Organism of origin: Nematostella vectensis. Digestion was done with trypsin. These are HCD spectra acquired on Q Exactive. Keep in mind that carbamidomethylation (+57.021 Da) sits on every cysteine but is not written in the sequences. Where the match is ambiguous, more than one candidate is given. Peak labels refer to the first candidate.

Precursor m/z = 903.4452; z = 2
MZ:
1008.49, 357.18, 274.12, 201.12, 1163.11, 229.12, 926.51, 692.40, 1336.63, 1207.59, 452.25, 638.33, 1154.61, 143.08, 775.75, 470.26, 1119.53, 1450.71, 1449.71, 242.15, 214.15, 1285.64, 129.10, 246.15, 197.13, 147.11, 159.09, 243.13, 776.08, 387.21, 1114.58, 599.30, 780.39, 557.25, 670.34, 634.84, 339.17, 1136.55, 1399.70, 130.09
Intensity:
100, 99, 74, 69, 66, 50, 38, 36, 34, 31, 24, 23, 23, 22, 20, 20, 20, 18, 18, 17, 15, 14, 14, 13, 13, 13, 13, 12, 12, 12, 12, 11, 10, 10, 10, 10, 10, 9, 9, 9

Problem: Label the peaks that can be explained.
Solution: 147.11 is y1 | 452.25 is y4 | 638.33 is y5 | 1008.49 is y8 | 1136.55 is y9 | 1207.59 is y10 | 1336.63 is y11 | 1449.71 is y12 | 229.12 is b2 | 357.18 is b3 | 470.26 is b4 | 599.30 is b5 | 670.34 is b6 | 129.10 is y1-H2O | 130.09 is y1-NH3 | 1119.53 is y9-NH3 | 339.17 is b3-H2O | 780.39 is b7-H2O | 201.12 is a2 | 214.15 is internal-LQ-CO | 242.15 is internal-LQ | 243.13 is internal-IE | 159.09 is imm. W | 1450.71 is y12 iso1

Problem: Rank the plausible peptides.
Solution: DLQIEAQPSWWSFAK (0.99)

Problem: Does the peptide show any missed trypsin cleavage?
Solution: No missed sites.

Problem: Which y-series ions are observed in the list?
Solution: y1, y4, y5, y8, y9, y10, y11 and y12.

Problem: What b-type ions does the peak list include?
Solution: b2, b3, b4, b5 and b6.